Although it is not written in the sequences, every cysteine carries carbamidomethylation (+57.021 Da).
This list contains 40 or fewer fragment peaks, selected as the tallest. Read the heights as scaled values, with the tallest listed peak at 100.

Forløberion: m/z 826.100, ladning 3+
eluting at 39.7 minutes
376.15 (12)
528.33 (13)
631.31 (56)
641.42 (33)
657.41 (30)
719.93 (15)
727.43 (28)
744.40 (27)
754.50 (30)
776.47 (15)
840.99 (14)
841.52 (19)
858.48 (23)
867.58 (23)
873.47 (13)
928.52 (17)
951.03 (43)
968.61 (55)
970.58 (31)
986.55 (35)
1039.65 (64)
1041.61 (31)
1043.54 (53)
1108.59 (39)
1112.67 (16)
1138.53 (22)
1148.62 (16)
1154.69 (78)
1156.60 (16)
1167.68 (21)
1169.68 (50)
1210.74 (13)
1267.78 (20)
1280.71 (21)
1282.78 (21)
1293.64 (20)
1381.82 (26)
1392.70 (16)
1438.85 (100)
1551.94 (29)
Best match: LM[+15.9949]DEAGYEIGNLDATLILQRPK - 99%
Peaks accounted for: b3 376.15, y4 528.33, y5 641.42, y13^2 719.93, y6 754.50, y14^2 776.47, y15^2 840.99, y7 867.58, y17^2 951.03, y8 968.61, y18^2 986.55, y9 1039.65, y20^2 1108.59, y10 1154.69, b21-H2O^2 1156.60, y11 1267.78, y12 1381.82, y13 1438.85, y14 1551.94

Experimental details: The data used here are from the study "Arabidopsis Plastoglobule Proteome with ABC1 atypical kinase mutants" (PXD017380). Derived from Arabidopsis thaliana. Recorded for this sample: strain: Col-0; time: 2.5 weeks growth; medium: soil, 16 hour photoperiod. Proteins were proteolysed with trypsin. Which instrument? Q Exactive.